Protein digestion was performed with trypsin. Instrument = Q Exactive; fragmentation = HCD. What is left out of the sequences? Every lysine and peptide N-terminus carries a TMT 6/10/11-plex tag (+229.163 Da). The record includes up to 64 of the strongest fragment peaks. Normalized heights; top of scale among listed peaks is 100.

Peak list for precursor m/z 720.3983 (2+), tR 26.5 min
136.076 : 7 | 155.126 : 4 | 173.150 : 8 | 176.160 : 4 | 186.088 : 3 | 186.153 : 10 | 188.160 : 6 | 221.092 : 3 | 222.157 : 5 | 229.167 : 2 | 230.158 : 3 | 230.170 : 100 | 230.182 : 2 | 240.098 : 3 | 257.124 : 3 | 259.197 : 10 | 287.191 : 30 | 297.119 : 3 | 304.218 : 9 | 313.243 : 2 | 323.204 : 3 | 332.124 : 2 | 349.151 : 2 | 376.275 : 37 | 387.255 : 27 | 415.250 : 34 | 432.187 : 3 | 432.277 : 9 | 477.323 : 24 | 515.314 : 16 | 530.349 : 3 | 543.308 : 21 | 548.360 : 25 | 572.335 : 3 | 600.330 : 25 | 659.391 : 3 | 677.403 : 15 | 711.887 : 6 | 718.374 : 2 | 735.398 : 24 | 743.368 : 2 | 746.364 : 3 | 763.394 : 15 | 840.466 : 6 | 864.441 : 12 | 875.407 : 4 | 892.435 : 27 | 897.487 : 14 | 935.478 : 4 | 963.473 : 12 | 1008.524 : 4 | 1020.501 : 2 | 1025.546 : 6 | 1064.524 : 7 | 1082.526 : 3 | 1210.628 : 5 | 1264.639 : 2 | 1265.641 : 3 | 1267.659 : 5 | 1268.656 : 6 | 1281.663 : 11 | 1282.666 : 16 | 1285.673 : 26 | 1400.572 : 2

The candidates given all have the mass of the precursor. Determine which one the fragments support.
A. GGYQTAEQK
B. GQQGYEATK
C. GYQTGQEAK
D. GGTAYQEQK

(B)

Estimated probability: 0.99
Identified fragments: 376.28 = y1, 477.32 = y2, 548.36 = y3, 677.40 = y4, 840.47 = y5, 897.49 = y6, 1025.55 = y7, 287.19 = b1, 415.25 = b2, 543.31 = b3, 600.33 = b4, 763.39 = b5, 892.44 = b6, 963.47 = b7, 1064.52 = b8, 530.35 = y3-H2O, 659.39 = y4-H2O, 1008.52 = y7-NH3, 746.36 = b5-NH3, 875.41 = b6-NH3, 259.20 = a1, 387.26 = a2, 515.31 = a3, 572.34 = a4, 735.40 = a5, 864.44 = a6, 935.48 = a7, 711.89 = parent-NH3(2+), 186.09 = int QG, 221.09 = int GY, 257.12 = int QQ, 349.15 = int QGY, 136.08 = immonium Y, 230.17 = cleaved tag